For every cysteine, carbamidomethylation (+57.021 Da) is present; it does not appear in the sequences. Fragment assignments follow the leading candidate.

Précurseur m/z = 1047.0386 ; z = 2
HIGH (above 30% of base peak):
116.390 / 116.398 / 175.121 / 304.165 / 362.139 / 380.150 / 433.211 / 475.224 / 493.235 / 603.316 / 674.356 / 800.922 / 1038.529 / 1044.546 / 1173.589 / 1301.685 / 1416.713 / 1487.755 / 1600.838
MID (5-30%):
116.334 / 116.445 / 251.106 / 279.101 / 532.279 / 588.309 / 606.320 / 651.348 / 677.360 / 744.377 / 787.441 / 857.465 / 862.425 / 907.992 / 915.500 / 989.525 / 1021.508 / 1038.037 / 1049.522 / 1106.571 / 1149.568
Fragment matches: 175.121 (y1 +R) | 304.165 (y2 +E) | 433.211 (y3 +E) | 532.279 (y4 +V) | 603.316 (y5 +A) | 674.356 (y6 +A) | 787.441 (y7 +I) | 915.500 (y8 +Q) | 1044.546 (y9 +E) | 1173.589 (y10 +E) | 1301.685 (y11 +K) | 651.348 (y11(2+)) | 1416.713 (y12 +D) | 1487.755 (y13 +A) | 744.377 (y13(2+)) | 1600.838 (y14 +L) | 800.922 (y14(2+)) | 857.465 (y15(2+) +I) | 907.992 (y16(2+) +T) | 989.525 (y17(2+) +Y) | 279.101 (b2 +DY) | 380.150 (b3 +T) | 493.235 (b4 +I) | 606.320 (b5 +L) | 677.360 (b6 +A) | 1049.522 (b9 +DKE) | 362.139 (b3-H2O) | 475.224 (b4-H2O) | 588.309 (b5-H2O) | 251.106 (a2) | 1038.037 (prec-H2O(2+)) | 1038.529 (prec-NH3(2+))
Possible peptides:
* DYTILADKEEQIAAVEER (0.99)
Monoisotopic mass: 2092.0324 Da
Precursor error: +14.4 ppm
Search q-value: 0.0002
From protein: Large ribosomal subunit protein bL25 (rplY, A0AAW9JXA6)
Residues: 164-181
Species: Carnobacterium maltaromaticum
Measured neutral mass: 2092.063 Da

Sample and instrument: Sample conditions: material: bacterial cells; medium: meat simulation medium; time: exponential growth phase. Digestion of the proteins employed trypsin. Instrument: Q Exactive HF-X, HCD.